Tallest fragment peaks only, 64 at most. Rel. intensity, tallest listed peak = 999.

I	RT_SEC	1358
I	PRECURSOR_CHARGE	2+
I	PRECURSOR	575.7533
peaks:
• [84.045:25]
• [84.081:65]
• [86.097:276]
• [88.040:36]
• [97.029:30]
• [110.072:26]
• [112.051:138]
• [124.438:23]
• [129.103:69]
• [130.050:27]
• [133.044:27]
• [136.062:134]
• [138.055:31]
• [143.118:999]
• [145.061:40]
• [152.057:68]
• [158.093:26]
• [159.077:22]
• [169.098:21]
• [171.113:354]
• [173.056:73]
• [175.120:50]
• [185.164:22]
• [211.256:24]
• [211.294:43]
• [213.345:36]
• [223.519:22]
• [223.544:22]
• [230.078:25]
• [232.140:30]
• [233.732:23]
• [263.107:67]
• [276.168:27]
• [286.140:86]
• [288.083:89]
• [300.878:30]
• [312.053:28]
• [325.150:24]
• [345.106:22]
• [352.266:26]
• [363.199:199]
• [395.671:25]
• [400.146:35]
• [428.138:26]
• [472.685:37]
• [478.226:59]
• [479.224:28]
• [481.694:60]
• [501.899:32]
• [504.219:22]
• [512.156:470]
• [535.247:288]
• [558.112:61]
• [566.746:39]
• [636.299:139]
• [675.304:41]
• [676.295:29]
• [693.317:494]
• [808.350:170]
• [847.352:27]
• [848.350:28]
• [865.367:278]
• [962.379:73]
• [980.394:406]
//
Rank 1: GLDGN(deam)GTGN(deam)STR (confident)
Calculated mass: 1149.4898 Da | Error: +1.9 ppm | Bond coverage: 10 of 11 | Protein match: Protein FAM171A1 isoform X1 (Fam171a1, A0A9J7JHU3) | Taxon: Cricetulus griseus
Annotated peaks: 143.118 a(2), 693.317 y(7), 980.394 y(10), 171.113 b(2), 535.247 y(5), 865.367 y(9), 86.097 imm L/I, 363.199 y(3), 808.350 y(8), 636.299 y(6), 288.083 DGN(deam) internal, 286.140 b(3), 173.056 DG internal, 962.379 y(10)-H2O, 481.694 y(10)-H2O²⁺, 478.226 y(4), 175.120 y(1), 675.304 y(7)-H2O, 145.061 DG-CO internal, 566.746 precursor-H2O²⁺, 88.040 imm D, 676.295 y(7)-NH3, 848.350 y(9)-H2O 13C, 847.352 y(9)-H2O, 276.168 y(2), 158.093 y(1)-NH3, 230.078 GN(deam)G internal, 395.671 y(8)-H2O²⁺, 325.150 b(4)-H2O, 159.077 GT internal, 345.106 DGN(deam)G internal

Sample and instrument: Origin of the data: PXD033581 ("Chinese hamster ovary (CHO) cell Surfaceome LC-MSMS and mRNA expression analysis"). The sample was prepared from Cricetulus griseus. Sample conditions: strain: CHO cells; material: cells; extract: cell surface capture N-glycopeptides (biotin hydrazide, streptavidin, PNGaseF release). The digesting enzyme was trypsin. Mass spectrometer used: Q Exactive HF-X.